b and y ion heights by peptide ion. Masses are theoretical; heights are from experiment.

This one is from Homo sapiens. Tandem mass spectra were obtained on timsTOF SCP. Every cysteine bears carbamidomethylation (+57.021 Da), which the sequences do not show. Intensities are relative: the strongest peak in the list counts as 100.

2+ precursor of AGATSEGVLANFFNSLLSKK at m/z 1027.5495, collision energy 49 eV
301.151 52 b4
362.240 84 y3
475.324 63 y4
517.225 100 b6
574.247 20 b7
588.408 40 y5
673.315 99 b8
786.399 61 b9
789.483 65 y7
857.436 33 b10
936.551 26 y8
1083.620 14 y9
1197.663 32 y10
1268.700 30 y11
1381.784 39 y12
1480.852 35 y13

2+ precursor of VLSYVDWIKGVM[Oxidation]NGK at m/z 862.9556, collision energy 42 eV
463.255 73 b4
465.213 58 y4
562.324 27 b5
677.350 42 b6
863.430 100 b7
1048.561 44 y9
1163.588 10 y10
1260.699 31 b11

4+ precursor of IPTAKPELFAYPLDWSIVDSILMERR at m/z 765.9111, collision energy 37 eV
452.755 100 y7²⁺
511.324 26 b5
534.808 19 b10²⁺
616.345 46 y10²⁺
810.414 45 y13²⁺
850.503 32 b8
866.956 50 y14²⁺
904.503 30 y7
915.477 32 b16²⁺
915.483 58 y15²⁺
997.014 44 y16²⁺
1231.672 61 b11

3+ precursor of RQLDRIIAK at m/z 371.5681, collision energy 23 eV
218.150 21 y2
300.713 51 y5²⁺
331.234 41 y3
335.193 100 b5²⁺
391.735 58 b6²⁺
398.251 41 b3
414.769 17 y7²⁺
448.277 44 b7²⁺
483.796 81 b8²⁺
513.278 85 b4
600.419 33 y5
669.379 26 b5
715.446 42 y6
782.463 33 b6
895.547 11 b7

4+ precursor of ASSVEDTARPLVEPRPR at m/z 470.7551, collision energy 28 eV
263.166 100 y4²⁺
272.172 49 y2
433.764 59 y7²⁺
525.326 46 y4
560.341 42 y9²⁺
654.368 40 y5
768.418 71 y13²⁺
853.447 60 b16²⁺
963.573 29 y8

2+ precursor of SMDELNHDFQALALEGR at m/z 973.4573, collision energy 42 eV
463.149 100 b4
474.267 68 y4
545.304 80 y5
690.276 52 b6
827.335 75 b7
942.362 21 b8
1004.552 77 y9

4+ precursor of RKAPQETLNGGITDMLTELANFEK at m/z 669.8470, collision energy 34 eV
355.701 100 b6²⁺
423.224 70 y3
476.243 47 y8²⁺
537.267 42 y4
576.810 74 b11²⁺
608.304 56 y5
633.352 75 b12²⁺
655.818 79 y11²⁺
683.875 60 b13²⁺
710.394 23 b6
721.388 25 y6
741.389 82 b14²⁺
850.430 28 y7
951.478 29 y8
1038.569 43 b9
1064.562 36 y9

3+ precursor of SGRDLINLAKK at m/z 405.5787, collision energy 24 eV
275.208 68 y2
287.190 6 y5²⁺
346.245 61 y3
416.189 64 b4
459.329 61 y4
529.273 82 b5
573.372 100 y5
642.357 47 b6
686.456 59 y6
756.400 39 b7

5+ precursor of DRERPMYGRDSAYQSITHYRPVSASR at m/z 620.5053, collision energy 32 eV
308.674 20 y6²⁺
333.188 47 y3
386.725 91 y7²⁺
401.178 66 b3
420.220 52 y4
468.257 62 y8²⁺
536.786 68 y9²⁺
587.310 100 y10²⁺
616.341 56 y6
687.368 51 y12²⁺
751.397 34 y13²⁺
785.372 7 b6
832.929 63 y14²⁺

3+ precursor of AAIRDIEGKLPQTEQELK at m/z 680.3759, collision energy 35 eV
260.197 79 y2
389.239 53 y3
477.772 89 b9²⁺
486.753 60 y8²⁺
527.294 52 b5
534.314 63 b10²⁺
582.840 100 b11²⁺
640.378 63 b6
646.341 44 y5
747.388 56 y6
769.420 41 b7
826.442 44 b8
875.447 58 y7
954.537 38 b9
972.500 37 y8
1067.621 39 b10
1213.679 48 y10

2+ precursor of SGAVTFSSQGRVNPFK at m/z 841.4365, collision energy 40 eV
315.166 100 b4
391.234 64 y3
505.277 8 y4
563.282 64 b6
760.446 50 y6
817.468 62 y7
1032.558 33 y9
1078.528 50 b11
1119.591 39 y10
1291.639 47 b13
1367.707 26 y12

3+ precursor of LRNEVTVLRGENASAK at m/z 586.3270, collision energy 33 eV
218.150 24 y2
257.143 92 b4²⁺
357.201 64 b6²⁺
513.278 41 b4
541.327 70 b9²⁺
612.346 49 b5
676.326 41 y7
691.381 92 b12²⁺
713.394 100 b6
726.900 68 b13²⁺
744.394 47 y14²⁺
770.416 50 b14²⁺
805.934 8 b15²⁺
812.462 26 b7
1044.580 41 y10